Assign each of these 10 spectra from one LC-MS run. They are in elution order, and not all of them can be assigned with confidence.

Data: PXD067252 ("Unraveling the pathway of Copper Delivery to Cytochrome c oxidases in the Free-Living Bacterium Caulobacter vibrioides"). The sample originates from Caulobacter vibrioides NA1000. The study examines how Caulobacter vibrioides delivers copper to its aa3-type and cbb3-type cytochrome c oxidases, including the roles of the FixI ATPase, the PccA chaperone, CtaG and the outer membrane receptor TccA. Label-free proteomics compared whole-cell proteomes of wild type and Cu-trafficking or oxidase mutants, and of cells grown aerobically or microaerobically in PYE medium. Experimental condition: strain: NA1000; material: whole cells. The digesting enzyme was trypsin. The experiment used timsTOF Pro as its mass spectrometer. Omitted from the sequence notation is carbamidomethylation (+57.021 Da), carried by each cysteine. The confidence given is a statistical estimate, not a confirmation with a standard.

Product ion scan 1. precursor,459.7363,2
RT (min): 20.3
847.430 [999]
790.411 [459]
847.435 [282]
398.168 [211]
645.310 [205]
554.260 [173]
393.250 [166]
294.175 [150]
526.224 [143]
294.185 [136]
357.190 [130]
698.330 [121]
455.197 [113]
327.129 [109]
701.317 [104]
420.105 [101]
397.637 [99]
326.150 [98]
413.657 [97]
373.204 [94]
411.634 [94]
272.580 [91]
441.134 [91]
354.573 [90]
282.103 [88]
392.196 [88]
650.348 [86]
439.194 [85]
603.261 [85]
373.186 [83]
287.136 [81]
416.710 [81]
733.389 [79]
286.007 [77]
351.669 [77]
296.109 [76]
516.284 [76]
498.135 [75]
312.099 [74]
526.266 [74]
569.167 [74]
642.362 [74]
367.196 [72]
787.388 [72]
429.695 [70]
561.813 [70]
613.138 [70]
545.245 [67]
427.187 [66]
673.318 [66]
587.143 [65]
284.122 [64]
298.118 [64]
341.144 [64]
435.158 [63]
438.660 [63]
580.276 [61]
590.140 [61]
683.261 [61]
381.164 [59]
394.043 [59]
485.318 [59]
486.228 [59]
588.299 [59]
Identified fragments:
| m/z | ion |
|---|---|
| 294.185 | y2 |
| 327.129 | int GGT(-h2o)E |
| 341.144 | int T(-h2o)EQ |
| 367.196 | y6^2 |
| 393.250 | y3 |
| 398.168 | b5 |
| 526.224 | b6 |
| 650.348 | y5 |
| 733.389 | y6 |
| 790.411 | y7 |
| 847.430 | y8 |
Top hit: AGGT(-h2o)EQVFK (80%); else AGGTE(-h2o)QVFK (5%)

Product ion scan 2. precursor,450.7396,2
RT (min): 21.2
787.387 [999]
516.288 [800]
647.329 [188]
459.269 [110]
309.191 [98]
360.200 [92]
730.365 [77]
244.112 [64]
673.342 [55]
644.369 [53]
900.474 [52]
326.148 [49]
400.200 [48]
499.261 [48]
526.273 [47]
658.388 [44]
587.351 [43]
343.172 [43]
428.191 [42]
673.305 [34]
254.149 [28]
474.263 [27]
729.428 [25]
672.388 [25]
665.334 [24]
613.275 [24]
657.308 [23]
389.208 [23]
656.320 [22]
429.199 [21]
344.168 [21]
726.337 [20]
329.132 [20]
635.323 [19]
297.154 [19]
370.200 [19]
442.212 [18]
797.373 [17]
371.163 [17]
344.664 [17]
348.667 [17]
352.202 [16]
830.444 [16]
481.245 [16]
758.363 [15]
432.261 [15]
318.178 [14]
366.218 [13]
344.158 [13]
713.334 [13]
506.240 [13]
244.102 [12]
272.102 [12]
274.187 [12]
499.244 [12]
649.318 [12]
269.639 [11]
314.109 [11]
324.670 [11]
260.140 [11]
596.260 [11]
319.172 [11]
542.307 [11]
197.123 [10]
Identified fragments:
| m/z | ion |
|---|---|
| 254.149 | b3 |
| 343.172 | y3-17 |
| 360.200 | y3 |
| 442.212 | b5 |
| 459.269 | y4 |
| 499.261 | y5-17 |
| 516.288 | y5 |
| 647.329 | y6 |
| 713.334 | y7-17 |
| 730.365 | y7 |
| 787.387 | y8 |
| 900.474 | precursor |
Top hit: IGT(-h2o)MGVNAR (90%)

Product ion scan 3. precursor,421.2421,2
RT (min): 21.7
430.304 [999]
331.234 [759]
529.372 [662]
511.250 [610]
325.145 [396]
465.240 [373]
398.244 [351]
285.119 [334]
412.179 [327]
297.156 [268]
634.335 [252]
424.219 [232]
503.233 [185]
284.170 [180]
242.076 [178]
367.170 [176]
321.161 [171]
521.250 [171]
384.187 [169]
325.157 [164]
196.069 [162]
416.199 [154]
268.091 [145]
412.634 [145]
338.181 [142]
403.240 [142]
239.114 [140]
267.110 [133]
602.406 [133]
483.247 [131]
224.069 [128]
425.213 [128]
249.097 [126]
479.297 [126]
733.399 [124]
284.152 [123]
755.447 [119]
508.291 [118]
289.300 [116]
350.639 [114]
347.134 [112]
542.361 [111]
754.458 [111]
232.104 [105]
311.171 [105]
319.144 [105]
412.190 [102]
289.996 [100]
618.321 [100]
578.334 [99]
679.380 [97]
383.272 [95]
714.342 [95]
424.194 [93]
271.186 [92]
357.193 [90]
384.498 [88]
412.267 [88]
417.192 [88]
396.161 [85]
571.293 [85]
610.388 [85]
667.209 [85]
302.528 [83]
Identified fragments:
| m/z | ion |
|---|---|
| 224.069 | b3-18 |
| 242.076 | b3 |
| 297.156 | int S(-h2o)GAV |
| 331.234 | y3 |
| 384.187 | a5 |
| 412.179 | b5 |
| 430.304 | y4 |
| 511.250 | b6 |
| 529.372 | y5 |
Top hit: DS(-h2o)GAVVIAK (55%); else D(-h2o)SGAVVIAK (35%)

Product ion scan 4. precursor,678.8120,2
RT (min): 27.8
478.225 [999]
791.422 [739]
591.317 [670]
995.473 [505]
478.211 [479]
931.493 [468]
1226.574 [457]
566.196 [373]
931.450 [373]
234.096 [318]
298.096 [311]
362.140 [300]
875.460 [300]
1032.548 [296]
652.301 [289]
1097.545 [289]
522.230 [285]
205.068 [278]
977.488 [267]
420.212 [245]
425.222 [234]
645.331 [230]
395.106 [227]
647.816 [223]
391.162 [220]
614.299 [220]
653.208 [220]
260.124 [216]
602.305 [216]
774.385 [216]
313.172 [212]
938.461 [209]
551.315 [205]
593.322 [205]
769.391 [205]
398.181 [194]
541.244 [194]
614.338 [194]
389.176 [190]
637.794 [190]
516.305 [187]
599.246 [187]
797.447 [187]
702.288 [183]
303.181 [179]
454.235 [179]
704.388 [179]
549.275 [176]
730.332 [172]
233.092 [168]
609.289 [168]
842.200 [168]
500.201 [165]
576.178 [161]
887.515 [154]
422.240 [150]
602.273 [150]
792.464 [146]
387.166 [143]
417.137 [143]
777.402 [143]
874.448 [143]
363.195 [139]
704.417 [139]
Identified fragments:
| m/z | ion |
|---|---|
| 233.092 | a2 |
| 362.140 | b3 |
| 363.195 | y3 |
| 478.225 | y4 |
| 566.196 | b5 |
| 591.317 | y5 |
| 704.388 | y6 |
| 774.385 | y7-17 |
| 791.422 | y7 |
| 938.461 | y8 |
| 977.488 | y9-18 |
| 995.473 | y9 |
Top hit: METGM(ox)SLLN(deam)STR (98%)

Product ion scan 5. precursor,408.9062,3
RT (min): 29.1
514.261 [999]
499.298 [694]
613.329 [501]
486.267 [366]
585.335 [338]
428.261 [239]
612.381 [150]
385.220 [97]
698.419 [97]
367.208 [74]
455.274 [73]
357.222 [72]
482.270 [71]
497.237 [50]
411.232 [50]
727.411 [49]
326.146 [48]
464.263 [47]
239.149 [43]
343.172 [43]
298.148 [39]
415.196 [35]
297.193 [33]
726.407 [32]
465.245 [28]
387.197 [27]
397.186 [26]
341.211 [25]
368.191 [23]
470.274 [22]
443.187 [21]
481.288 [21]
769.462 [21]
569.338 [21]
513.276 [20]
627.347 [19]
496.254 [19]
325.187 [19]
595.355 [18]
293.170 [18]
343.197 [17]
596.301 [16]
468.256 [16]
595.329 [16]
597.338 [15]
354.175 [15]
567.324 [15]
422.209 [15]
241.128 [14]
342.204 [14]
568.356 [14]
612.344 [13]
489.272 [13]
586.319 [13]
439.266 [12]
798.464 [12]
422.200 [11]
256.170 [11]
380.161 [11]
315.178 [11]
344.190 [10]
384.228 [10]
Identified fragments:
| m/z | ion |
|---|---|
| 239.149 | b2-17 |
| 298.148 | y3-17 |
| 315.178 | y3 |
| 325.187 | int ALT(-h2o)G |
| 342.204 | int EVL |
| 357.222 | a3 |
| 367.208 | b3-18 |
| 368.191 | b3-17 |
| 385.220 | b3 |
| 411.232 | y4-17 |
| 415.196 | int REE |
| 428.261 | y4 |
| 481.288 | y5-18 |
| 482.270 | y5-17 |
| 486.267 | a4 |
| 496.254 | b4-18 |
| 497.237 | b4-17 |
| 499.298 | y5 |
| 514.261 | b4 |
| 585.335 | a5 |
| 595.355 | y6-17 |
| 596.301 | b5-17 |
| 612.381 | y6 |
| 613.329 | b5 |
| 698.419 | a6 |
| 726.407 | b6 |
Top hit: VREEVLALT(-h2o)GR (85%); else another sequence or form (15%)

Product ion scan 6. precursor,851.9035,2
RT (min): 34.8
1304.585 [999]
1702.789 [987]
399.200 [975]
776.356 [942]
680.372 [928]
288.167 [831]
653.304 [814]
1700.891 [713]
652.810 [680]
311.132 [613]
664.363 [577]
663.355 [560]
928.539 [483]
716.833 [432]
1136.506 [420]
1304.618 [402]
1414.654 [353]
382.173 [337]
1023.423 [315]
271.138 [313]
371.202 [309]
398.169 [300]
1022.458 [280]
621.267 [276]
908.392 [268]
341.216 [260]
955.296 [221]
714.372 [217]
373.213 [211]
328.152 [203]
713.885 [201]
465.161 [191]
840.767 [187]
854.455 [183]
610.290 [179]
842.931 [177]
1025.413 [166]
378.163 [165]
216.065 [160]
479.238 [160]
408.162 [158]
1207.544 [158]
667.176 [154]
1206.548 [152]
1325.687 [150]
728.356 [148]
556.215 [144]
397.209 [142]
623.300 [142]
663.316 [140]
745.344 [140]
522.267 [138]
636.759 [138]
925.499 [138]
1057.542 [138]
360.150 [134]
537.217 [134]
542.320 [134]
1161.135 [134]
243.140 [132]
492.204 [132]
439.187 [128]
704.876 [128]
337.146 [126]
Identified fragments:
| m/z | ion |
|---|---|
| 271.138 | b4 |
| 371.202 | a5 |
| 382.173 | b5-17 |
| 397.209 | int PAID |
| 399.200 | b5 |
| 621.267 | y5 |
| 652.810 | y12^2 |
| 663.355 | b8-17 |
| 680.372 | b8 |
| 716.833 | y13^2 |
| 908.392 | y8 |
| 1023.423 | y9 |
| 1136.506 | y10 |
| 1207.544 | y11 |
| 1304.585 | y12 |
| 1414.654 | y13-18 |
| 1702.789 | precursor |
Top hit: AGAAQPAIDMGVEMN(deam)AR (65%); else another sequence or form (35%)

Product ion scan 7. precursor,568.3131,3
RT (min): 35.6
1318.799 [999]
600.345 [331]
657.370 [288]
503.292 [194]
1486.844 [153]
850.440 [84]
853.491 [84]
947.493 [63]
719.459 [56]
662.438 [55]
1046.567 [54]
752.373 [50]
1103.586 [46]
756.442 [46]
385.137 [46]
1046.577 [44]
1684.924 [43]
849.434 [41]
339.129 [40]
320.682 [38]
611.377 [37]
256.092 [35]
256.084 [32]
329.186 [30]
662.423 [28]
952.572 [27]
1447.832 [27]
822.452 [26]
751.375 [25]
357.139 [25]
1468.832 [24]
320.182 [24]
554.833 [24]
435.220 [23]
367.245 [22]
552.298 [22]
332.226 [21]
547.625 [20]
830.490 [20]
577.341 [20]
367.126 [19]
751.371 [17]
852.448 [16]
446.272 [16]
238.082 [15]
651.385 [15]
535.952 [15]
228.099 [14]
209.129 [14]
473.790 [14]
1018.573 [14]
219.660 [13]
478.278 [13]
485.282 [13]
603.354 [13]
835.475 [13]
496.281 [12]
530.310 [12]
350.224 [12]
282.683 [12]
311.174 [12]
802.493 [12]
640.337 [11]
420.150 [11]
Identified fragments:
| m/z | ion |
|---|---|
| 228.099 | a3 |
| 238.082 | b3-18 |
| 256.092 | b3 |
| 311.174 | int VGPG |
| 320.182 | y7-18^2 |
| 329.186 | y7^2 |
| 357.139 | a4 |
| 367.126 | b4-18 |
| 367.245 | int PIR |
| 385.137 | b4 |
| 446.272 | y4 |
| 485.282 | y5-18 |
| 503.292 | y5 |
| 552.298 | b11^2 |
| 554.833 | y11^2 |
| 600.345 | y6 |
| 611.377 | y12^2 |
| 640.337 | y7-17 |
| 651.385 | y13-17^2 |
| 657.370 | y7 |
| 662.438 | int PIRVPV |
| 751.375 | b7 |
| 756.442 | y8 |
| 822.452 | a8 |
| 835.475 | y9-18 |
| 850.440 | b8 |
| 853.491 | y9 |
| 947.493 | b9 |
| 952.572 | y10 |
| 1018.573 | a10 |
| 1046.567 | b10 |
| 1103.586 | b11 |
| 1318.799 | y13 |
| 1447.832 | y14 |
| 1486.844 | y15-18 |
Top hit: DT(-h2o)GEPIRVPVGPGTLGR (55%); else D(-h2o)TGEPIRVPVGPGTLGR (30%); else another sequence or form (15%)

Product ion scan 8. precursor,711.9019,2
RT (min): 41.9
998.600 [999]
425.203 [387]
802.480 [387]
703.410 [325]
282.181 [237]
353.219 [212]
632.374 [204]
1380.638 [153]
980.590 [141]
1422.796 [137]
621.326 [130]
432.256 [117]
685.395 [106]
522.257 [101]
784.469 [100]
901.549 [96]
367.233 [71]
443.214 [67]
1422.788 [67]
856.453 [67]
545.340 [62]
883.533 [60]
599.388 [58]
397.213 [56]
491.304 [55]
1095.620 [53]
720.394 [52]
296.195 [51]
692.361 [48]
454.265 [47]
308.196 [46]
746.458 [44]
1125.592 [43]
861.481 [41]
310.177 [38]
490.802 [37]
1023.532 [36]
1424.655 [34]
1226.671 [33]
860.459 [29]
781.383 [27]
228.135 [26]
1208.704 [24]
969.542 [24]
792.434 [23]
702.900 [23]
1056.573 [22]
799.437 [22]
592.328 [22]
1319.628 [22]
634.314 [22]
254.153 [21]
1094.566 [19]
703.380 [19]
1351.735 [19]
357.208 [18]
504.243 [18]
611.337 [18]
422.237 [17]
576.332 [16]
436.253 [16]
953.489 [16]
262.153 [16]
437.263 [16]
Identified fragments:
| m/z | ion |
|---|---|
| 262.153 | y2 |
| 296.195 | int PVV |
| 310.177 | b3-18 |
| 367.233 | int PVVA |
| 425.203 | b4 |
| 432.256 | y4 |
| 454.265 | int PVVAS |
| 490.802 | y10-18^2 |
| 504.243 | b5-18 |
| 522.257 | b5 |
| 545.340 | y5 |
| 621.326 | b6 |
| 632.374 | y6 |
| 685.395 | y7-18 |
| 702.900 | precursor-18^2 |
| 703.410 | y7 |
| 720.394 | b7 |
| 784.469 | y8-18 |
| 802.480 | y8 |
| 860.459 | b9-18 |
| 883.533 | y9-18 |
| 901.549 | y9 |
| 980.590 | y10-18 |
| 998.600 | y10 |
| 1095.620 | y11 |
| 1208.704 | y12 |
| 1422.796 | precursor |
Top hit: VDLD(-h2o)PVVASIGLSR (80%); else VD(-h2o)LDPVVASIGLSR (5%)

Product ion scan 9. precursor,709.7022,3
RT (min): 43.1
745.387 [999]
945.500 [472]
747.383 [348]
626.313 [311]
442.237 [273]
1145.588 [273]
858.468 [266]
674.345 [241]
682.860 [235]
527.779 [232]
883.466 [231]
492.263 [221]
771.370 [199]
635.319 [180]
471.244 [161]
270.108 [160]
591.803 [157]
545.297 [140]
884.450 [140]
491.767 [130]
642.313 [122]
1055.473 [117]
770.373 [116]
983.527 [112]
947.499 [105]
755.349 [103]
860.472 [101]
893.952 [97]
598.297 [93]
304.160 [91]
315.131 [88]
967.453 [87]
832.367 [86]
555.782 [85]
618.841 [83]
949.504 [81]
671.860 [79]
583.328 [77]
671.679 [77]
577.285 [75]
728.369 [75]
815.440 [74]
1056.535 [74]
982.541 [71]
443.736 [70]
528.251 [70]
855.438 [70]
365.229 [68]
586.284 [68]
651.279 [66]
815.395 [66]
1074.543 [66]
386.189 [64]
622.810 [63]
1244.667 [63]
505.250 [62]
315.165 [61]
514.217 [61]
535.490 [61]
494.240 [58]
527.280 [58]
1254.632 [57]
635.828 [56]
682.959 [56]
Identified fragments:
| m/z | ion |
|---|---|
| 304.160 | y2 |
| 315.131 | int DAQ |
| 442.237 | b8^2 |
| 491.767 | b9^2 |
| 514.217 | int PETDA |
| 527.280 | b10^2 |
| 545.297 | y4 |
| 591.803 | b11^2 |
| 626.313 | b12-18^2 |
| 635.319 | b12^2 |
| 642.313 | b6 |
| 674.345 | y5 |
| 682.860 | b13-18^2 |
| 728.369 | y6-17 |
| 745.387 | y6 |
| 770.373 | b7 |
| 858.468 | y7 |
| 883.466 | b8 |
| 945.500 | y8 |
| 1056.535 | y9-18 |
| 1074.543 | y9 |
| 1145.588 | y10 |
| 1244.667 | y11 |
Top hit: KPETDAQLVAESIAQ(deam)QLER (90%); else KPETDAQLVAESIAQQ(deam)LER (10%)

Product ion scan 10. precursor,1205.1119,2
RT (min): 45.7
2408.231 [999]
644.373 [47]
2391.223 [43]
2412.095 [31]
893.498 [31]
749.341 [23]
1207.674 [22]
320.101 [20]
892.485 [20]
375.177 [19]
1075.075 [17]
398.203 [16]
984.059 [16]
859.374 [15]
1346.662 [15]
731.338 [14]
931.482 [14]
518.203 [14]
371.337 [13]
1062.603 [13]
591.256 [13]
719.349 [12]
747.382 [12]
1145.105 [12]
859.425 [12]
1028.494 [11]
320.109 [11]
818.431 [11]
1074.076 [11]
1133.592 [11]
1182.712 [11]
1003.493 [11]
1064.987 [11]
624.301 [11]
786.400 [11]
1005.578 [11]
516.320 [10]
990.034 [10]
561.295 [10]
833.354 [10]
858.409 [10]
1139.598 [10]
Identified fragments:
| m/z | ion |
|---|---|
| 320.109 | b3 |
| 516.320 | y4 |
| 644.373 | y5 |
| 731.338 | b7-18 |
| 749.341 | b7 |
| 892.485 | y7 |
| 1005.578 | y8 |
| 1062.603 | y9 |
| 1074.076 | y20^2 |
| 1139.598 | y21^2 |
Top hit: MMGLSQTQ(deam)VADALGITFQQIQK (65%); else MMGLSQTQVADALGITFQQIQK with an M+1 precursor (20%); else another sequence or form (15%)